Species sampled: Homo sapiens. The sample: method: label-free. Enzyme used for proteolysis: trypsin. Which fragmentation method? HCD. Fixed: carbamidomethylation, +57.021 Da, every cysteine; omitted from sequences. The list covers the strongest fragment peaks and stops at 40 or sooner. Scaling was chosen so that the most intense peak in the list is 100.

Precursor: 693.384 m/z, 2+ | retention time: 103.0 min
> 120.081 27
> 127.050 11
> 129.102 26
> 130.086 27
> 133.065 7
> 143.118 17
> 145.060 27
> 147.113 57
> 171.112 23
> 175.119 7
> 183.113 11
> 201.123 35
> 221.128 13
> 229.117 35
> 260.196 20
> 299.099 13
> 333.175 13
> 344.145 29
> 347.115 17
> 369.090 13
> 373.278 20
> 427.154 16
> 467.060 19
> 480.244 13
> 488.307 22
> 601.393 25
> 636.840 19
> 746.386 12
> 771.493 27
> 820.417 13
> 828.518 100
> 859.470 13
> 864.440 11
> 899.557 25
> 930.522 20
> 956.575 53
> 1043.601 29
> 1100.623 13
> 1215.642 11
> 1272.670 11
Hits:
1. LGN[Deamidated]GSGAGGILDLLK (confidence 99%)
PTMs: deamidation on N3; Elemental formula: C60H104N16O21; Theoretical neutral mass: 1384.7562 Da; Explained intensity: 70%; Source protein: Histone lysine demethylase PHF8 (PHF8, Q9UPP1); Protein's organism: Homo sapiens; Order not fixed by the main ion series: G9-I10
Peak assignments:
127.050,int(GS-H2O)
129.102,y1-H2O
130.086,y1-NH3
143.118,a2
145.060,int(GS)
147.113,y1
171.112,b2
201.123,int(LD-CO)
229.117,int(LD)
260.196,y2
373.278,y3
488.307,y4
601.393,y5
636.840,y14(2+)
771.493,y7
828.518,y8
899.557,y9
956.575,y10
1043.601,y11
1100.623,y12
1215.642,y13
1272.670,y14